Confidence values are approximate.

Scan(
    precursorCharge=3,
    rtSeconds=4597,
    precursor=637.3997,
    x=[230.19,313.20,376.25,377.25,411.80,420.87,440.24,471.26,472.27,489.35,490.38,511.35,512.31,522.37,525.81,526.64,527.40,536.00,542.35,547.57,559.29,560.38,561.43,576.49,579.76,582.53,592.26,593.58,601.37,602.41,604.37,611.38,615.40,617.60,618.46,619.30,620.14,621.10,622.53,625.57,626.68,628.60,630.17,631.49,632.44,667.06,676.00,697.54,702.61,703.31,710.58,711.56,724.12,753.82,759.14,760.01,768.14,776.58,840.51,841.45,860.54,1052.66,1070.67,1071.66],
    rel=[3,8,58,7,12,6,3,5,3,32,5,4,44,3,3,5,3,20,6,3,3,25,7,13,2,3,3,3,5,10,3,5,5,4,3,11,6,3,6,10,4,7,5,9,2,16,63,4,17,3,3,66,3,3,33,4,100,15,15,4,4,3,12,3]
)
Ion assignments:
| m/z | ion |
|---|---|
| 768.14 | b13^2+ |
| 711.56 | b12^2+ |
| 676.00 | b11^2+ |
| 376.25 | y1 |
| 759.14 | b13-H2O^2+ |
| 489.35 | y2 |
| 560.38 | y3 |
| 536.00 | y8^2+ |
| 702.61 | b12-H2O^2+ |
| 667.06 | b11-H2O^2+ |
| 840.51 | b6 |
| 576.49 | b9^2+ |
| 411.80 | b6-H2O^2+ |
| 1070.67 | y8 |
| 377.25 | y1 isotope |
| 561.43 | y3 isotope |
| 542.35 | y3-H2O |
| 490.38 | y2 isotope |
| 860.54 | y6 |
| 841.45 | b6 isotope |
| 1071.66 | y8 isotope |
| 1052.66 | y8-H2O |
| 525.81 | b8^2+ |
Best candidate: K(+229.16)NPASLPLTQAALK(+229.16)
Estimated confidence: 0.65
Alternatives: (+229.16)-KNPASLPLTQAALK(+229.16) (prob. 0.35)
Organism: Homo sapiens

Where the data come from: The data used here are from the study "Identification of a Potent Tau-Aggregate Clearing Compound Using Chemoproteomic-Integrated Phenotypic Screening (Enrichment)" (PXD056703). The sample material stems from Homo sapiens. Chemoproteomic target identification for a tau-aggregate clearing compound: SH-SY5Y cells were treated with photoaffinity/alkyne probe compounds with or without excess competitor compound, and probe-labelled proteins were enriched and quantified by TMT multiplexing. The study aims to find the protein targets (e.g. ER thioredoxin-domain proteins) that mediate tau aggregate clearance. The sample: strain: SH-SY5Y; material: cell lysate; extract: streptavidin enrichment of probe-labelled proteins. The protease used was trypsin. Instrument: Orbitrap Fusion Lumos; fragmentation: CID. Fragments were measured at unit resolution, so match them within 0.5 m/z.